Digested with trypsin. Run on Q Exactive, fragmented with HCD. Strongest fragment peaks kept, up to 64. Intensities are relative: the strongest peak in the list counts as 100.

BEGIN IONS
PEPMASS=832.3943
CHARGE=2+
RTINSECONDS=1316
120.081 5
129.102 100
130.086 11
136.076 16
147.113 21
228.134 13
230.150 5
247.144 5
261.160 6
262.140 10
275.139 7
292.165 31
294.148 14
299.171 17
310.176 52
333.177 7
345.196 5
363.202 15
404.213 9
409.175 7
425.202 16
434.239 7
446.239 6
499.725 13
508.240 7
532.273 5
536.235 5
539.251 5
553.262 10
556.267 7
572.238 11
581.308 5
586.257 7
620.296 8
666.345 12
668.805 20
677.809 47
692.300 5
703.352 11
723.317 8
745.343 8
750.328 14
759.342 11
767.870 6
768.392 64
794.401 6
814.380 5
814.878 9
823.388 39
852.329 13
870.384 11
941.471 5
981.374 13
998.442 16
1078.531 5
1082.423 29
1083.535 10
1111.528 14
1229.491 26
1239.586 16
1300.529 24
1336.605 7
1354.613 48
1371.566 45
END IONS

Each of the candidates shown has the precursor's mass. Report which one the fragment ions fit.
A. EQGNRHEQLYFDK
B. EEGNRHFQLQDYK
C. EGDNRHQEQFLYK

Answer B: EEGNRHFQLQDYK. Series b and y, matched ions: 4 for A, 22 for B and 7 for C.

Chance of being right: 99%
Explained peaks:
120.081: immonium F
129.102: y1-H2O
130.086: y1-NH3
136.076: immonium Y
147.113: y1
310.176: y2
425.202: y3
499.725: b8 2+
536.235: y4-NH3
553.262: y4
556.267: b9 2+
586.257: b5
620.296: b10 2+
666.345: y5
668.805: b11-H2O 2+
677.809: b11 2+
703.352: y11 2+
723.317: b6
759.342: b12 2+
767.870: y12 2+
794.401: y6
823.388: parent-H2O 2+
870.384: b7
941.471: y7
998.442: b8
1078.531: y8
1083.535: a9
1111.528: b9
1239.586: b10
1336.605: b11-H2O
1354.613: b11
Likely also present: YKAAFTEC[Carbamidomethyl]C[Carbamidomethyl]QAADK (2+, m/z 831.87): y2 262.140, b2 292.165, y3 333.177, b3 363.202, y4 404.213, b4 434.239, y5 532.273, b5 581.308, y6 692.300, y7 852.329, y8 981.374, y9 1082.423, y10 1229.491, y11 1300.529, y12 1371.566